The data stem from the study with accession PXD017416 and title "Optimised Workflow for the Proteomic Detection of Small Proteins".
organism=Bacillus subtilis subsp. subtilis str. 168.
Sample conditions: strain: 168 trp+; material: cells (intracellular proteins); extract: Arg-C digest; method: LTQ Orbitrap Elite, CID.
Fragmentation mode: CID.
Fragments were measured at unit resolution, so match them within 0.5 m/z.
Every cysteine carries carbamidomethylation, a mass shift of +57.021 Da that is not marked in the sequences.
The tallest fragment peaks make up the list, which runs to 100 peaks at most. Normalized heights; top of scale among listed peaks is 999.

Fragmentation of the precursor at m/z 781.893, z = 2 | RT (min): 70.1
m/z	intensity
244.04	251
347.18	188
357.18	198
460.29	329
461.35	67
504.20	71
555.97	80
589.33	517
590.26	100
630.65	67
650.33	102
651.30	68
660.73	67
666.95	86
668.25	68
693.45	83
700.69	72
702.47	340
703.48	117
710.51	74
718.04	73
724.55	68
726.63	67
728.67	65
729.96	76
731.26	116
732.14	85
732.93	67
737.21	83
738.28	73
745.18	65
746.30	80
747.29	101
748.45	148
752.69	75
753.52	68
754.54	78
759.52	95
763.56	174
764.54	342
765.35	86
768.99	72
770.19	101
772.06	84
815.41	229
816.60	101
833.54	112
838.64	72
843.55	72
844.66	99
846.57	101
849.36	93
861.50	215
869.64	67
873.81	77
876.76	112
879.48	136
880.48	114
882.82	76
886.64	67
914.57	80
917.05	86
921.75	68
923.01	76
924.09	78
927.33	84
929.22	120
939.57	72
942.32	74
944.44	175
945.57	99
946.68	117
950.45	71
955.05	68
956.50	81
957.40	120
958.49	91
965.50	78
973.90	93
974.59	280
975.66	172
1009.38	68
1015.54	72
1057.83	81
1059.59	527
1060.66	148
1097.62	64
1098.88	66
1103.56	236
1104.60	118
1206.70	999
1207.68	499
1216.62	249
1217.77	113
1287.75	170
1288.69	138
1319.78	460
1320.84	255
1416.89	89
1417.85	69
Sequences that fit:
* QIDM[+15.9949]IITDIEMPK, likely, 80%
* QIDMIITDIEM[+15.9949]PK, unlikely, 15%
The site of the modification is ambiguous.
From protein: Chemotaxis protein CheV (cheV, P37599)
Residues: 228-240
Annotation (best match):
y7	833.54
y9	1059.59
y10	1206.70
y12^2+	718.04
b3	357.18
b11	1319.78
y7-H2O	815.41
a5	589.33
a6	702.47
y7-H2O iso1	816.60
y9 iso1	1060.66
y10 iso1	1207.68
b11 iso1	1320.84